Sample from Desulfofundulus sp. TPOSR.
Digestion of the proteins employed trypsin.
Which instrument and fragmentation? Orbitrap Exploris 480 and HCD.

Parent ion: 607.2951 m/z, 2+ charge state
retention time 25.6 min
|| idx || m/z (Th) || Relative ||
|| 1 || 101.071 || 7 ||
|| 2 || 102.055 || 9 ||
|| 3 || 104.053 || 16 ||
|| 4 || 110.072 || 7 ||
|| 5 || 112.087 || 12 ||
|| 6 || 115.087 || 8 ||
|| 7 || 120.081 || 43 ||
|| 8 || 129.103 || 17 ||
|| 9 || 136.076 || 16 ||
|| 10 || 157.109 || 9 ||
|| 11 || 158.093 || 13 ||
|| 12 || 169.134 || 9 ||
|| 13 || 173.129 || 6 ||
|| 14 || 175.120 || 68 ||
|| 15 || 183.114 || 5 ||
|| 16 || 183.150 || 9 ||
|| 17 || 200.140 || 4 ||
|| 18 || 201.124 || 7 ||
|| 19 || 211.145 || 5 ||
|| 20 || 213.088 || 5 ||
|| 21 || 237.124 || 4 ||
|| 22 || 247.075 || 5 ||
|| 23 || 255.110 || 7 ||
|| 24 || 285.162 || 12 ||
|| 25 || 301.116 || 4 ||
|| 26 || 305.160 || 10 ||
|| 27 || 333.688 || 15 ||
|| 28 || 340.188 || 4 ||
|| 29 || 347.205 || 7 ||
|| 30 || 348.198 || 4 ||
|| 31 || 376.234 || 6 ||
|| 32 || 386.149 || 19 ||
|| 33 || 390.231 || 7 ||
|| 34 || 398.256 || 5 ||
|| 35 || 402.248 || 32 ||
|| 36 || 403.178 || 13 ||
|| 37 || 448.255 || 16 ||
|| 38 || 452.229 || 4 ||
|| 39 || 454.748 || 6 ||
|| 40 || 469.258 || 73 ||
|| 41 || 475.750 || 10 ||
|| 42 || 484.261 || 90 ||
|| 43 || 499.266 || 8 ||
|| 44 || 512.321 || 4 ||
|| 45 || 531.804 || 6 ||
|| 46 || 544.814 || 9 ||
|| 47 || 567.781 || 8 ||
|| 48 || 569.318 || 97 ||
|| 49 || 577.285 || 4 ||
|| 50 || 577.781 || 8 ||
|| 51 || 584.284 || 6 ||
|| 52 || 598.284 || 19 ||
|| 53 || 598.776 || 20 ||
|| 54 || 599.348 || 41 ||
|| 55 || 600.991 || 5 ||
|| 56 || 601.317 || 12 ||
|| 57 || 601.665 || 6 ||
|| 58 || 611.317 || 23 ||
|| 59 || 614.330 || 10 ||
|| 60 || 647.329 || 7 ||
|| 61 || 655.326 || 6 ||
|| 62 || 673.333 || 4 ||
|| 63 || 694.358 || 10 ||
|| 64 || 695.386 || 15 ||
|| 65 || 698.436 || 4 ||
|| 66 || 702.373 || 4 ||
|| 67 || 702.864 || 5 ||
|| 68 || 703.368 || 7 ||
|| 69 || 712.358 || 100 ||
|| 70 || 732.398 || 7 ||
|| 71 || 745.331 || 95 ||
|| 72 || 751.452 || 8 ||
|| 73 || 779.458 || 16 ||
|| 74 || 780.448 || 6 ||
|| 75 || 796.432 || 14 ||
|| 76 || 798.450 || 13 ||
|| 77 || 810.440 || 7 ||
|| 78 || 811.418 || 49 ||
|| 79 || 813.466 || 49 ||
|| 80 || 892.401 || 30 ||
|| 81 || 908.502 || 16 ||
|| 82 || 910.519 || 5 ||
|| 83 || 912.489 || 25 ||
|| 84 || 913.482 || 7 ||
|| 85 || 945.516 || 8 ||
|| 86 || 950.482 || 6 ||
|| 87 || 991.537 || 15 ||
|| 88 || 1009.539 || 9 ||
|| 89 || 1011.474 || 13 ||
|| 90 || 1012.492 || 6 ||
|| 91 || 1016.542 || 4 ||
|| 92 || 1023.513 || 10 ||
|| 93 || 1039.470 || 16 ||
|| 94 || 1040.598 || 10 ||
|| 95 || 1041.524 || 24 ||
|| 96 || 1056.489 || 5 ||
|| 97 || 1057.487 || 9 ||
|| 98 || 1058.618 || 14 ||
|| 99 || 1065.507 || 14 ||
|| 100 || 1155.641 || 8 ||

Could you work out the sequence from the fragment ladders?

The neutral mass of the precursor (m/z 607.2951, 2+) is 1212.576 Da.

y ions: C-terminus first, starting mass water plus a proton (19.018):
y1 175.120: +156.102 = R
y3 469.258: +294.138 = a mass that would fit F + F
y4 584.284: +115.026 = D
y5 655.326: +71.042 = A
y? 811.418: +156.092 = a gap consistent with R, or G + V
From the end of the y ladder to the whole peptide (MH+): 402.16 = a stretch of undetermined residues

b series, read from the N-terminus, starting from a proton (1.007):
b2 247.075: +246.068 = a gap consistent with D + M
b3 403.178: +156.103 = R
b? 745.331: +342.153 = a stretch of undetermined residues
b? 892.401: +147.070 = F
b? 1039.470: +147.069 = F
MH+ less water exceeds the last b ion by 156.10, corresponding to R

So far the sequence reads (246.068 Da)R(156.092 Da)ADFFR, with masses in place of the unread parts.

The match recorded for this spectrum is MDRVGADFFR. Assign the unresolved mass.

Gap 246.068 -> MD (246.067)
Gap 156.092 -> VG (156.090)
The peptide's calculated mass is 1212.571 Da.

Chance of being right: 99%
Fragment assignments: Imm-M = 104.053; Imm-R-NH3 = 112.087; Imm-F = 120.081; y1-H2O+ = 157.109; y1-NH3+ = 158.093; y1+ = 175.120; b2+ = 247.075; y2-NH3+ = 305.160; b3-NH3+ = 386.149; b3+ = 403.178; y3-NH3+ = 452.229; y3+ = 469.258; y8-NH3++ = 475.750; y8++ = 484.261; y4+ = 584.284; precursor-H2O++ = 598.284; precursor-NH3++ = 598.776; y5+ = 655.326; b7+ = 745.331; y7+ = 811.418; b8+ = 892.401; y8-NH3+ = 950.482; a9+ = 1011.474; b9+ = 1039.470; y9-NH3+ = 1065.507